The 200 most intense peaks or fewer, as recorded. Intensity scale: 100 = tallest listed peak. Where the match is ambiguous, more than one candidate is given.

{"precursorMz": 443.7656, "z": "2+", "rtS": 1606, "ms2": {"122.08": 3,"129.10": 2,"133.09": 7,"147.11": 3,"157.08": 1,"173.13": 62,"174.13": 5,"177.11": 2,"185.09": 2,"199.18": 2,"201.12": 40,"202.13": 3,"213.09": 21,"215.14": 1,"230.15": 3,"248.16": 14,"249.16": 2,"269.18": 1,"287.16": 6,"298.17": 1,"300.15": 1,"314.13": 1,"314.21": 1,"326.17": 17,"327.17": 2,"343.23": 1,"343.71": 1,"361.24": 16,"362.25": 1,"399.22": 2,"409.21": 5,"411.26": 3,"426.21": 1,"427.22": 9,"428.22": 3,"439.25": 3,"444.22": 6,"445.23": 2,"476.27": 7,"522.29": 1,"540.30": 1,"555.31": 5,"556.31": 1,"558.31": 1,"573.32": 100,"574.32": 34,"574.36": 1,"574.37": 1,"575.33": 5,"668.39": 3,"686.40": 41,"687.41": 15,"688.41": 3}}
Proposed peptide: SLIPDITK - confident, 99%
Modified residues: none
Formula: C40H71N9O13
Calculated monoisotopic mass: 885.5171 Da
Precursor mass error: -0.5 ppm
Bonds covered: 6 of 7
Source protein: Uncharacterized protein (SS50377_14987, V6LVX2)
Residues: 517-524
Measured neutral mass: 885.517 Da
Stretches of unproven order: S1-L2
Explained peaks:
* 129.10 = y1-H2O
* 147.11 = y1
* 173.13 = a2
* 174.13 = a2+i
* 185.09 = internal PD-CO
* 201.12 = b2
* 202.13 = b2+i
* 213.09 = internal PD
* 215.14 = internal IT
* 230.15 = y2-H2O
* 248.16 = y2
* 249.16 = y2+i
* 287.16 = y5²⁺
* 314.21 = b3
* 326.17 = internal IPD
* 327.17 = internal IPD+i
* 343.23 = y3-H2O
* 343.71 = y6²⁺
* 361.24 = y3
* 362.25 = y3+i
* 411.26 = b4
* 427.22 = internal PDIT
* 428.22 = internal PDIT+i
* 439.25 = internal LIPD
* 476.27 = y4
* 555.31 = y5-H2O
* 556.31 = y5-H2O+i
* 573.32 = y5
* 574.32 = y5+i
* 575.33 = y5+2i
* 668.39 = y6-H2O
* 686.40 = y6
* 687.41 = y6+i
* 688.41 = y6+2i

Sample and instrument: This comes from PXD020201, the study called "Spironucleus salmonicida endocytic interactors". The biological material was derived from Spironucleus salmonicida. Conditions of this sample: extract: native anti-HA co-immunoprecipitation eluate. The protein sample was treated with trypsin for digestion. MS used: Orbitrap Fusion Lumos.